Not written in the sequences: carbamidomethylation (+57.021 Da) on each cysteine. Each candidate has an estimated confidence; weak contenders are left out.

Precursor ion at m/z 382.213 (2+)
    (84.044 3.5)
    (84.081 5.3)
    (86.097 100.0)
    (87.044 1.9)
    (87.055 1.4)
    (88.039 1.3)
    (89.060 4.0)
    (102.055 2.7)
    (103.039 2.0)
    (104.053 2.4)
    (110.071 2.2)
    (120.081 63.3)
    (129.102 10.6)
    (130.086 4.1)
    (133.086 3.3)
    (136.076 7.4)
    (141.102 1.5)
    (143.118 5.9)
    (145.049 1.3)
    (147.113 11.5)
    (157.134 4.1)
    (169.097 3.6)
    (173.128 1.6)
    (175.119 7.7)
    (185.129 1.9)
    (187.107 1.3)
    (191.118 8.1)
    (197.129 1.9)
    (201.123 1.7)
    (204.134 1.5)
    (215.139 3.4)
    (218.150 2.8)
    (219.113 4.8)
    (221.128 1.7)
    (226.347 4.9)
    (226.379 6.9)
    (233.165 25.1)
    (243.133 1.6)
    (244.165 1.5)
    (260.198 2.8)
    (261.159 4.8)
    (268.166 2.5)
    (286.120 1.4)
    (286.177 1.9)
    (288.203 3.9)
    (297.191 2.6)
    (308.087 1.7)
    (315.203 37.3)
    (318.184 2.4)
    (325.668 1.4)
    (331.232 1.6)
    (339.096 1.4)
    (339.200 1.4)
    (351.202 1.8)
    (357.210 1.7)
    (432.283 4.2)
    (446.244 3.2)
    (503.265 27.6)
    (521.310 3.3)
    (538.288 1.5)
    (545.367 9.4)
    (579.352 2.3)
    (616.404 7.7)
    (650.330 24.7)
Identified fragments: 84.08: imm(K-17) | 86.10: imm(L/I) | 104.05: imm(M) | 120.08: imm(F) | 129.10: y1-18 | 130.09: y1-17 | 141.10: int(PA-28) | 147.11: y1 | 169.10: int(PA) | 201.12: y2-17 | 218.15: y2 | 233.17: a2 | 261.16: b2 | 286.12: int(GMP) | 297.19: y3-18 | 315.20: y3 | 318.18: b3 | 325.67: y6^2 | 446.24: y4 | 503.27: y5 | 650.33: y6
Candidate: LFGMPAK - 99%
Modifications: none | Formula: C36H58N8O8S | Theoretical neutral mass: 762.4098 Da | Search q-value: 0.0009 | Observed mass: 762.411 Da

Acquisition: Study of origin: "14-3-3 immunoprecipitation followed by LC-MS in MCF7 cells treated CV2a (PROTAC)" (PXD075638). Sample: Homo sapiens. Pan-14-3-3 antibody immunoprecipitation from 1 mg lysate on protein A/G magnetic beads, on-bead trypsin digestion, C18 desalting; nanoLC C18 50 cm, 68 min gradient, Orbitrap Exploris 480, DDA HCD positive mode. Experimental condition: strain: MCF7; material: cells; extract: pan-14-3-3 immunoprecipitation. Proteolysis was carried out with trypsin. Mass spectrometer Orbitrap Exploris 480, fragmentation HCD.